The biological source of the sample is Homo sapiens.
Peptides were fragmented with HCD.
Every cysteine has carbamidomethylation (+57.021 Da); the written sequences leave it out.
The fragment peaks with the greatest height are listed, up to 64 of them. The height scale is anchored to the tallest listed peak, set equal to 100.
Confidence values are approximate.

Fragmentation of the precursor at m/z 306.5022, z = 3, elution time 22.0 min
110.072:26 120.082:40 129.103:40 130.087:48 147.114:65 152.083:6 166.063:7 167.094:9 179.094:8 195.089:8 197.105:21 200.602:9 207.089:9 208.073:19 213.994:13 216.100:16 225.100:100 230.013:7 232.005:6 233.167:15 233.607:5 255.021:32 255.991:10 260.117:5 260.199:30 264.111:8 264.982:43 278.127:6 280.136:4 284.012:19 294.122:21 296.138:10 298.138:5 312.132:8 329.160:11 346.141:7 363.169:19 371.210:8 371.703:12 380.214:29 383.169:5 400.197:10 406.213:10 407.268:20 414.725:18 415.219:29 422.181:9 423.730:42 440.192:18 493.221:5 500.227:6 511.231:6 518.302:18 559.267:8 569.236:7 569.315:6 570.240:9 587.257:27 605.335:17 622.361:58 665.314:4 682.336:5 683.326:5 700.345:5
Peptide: ASHSQFIK, near certain
Formula: C41H64N12O12
Theoretical neutral mass: 916.4767 Da
Error: +8.8 ppm
Share of listed intensity explained: 68%
Cleavages seen: 7 of 7
Organism: Homo sapiens
Neutral mass: 916.485 Da
Stretches of unproven order: none
Identified fragments:
110.07,imm. H
120.08,imm. F
129.10,y1-H2O
130.09,y1-NH3
147.11,y1
197.11,int SH-CO
207.09,int SH-H2O
216.10,int SQ
225.10,int SH
260.20,y2
278.13,b3-H2O
294.12,int SHS-H2O
296.14,b3
312.13,int SHS
363.17,int SQF
371.21,y6-H2O++
371.70,y6-NH3++
380.21,y6++
383.17,b4
407.27,y3
414.73,y7-H2O++
415.22,y7-NH3++
423.73,y7++
440.19,int SHSQ
493.22,b5-H2O
500.23,int HSQF
511.23,b5
518.30,y4-NH3
605.34,y5-NH3
622.36,y5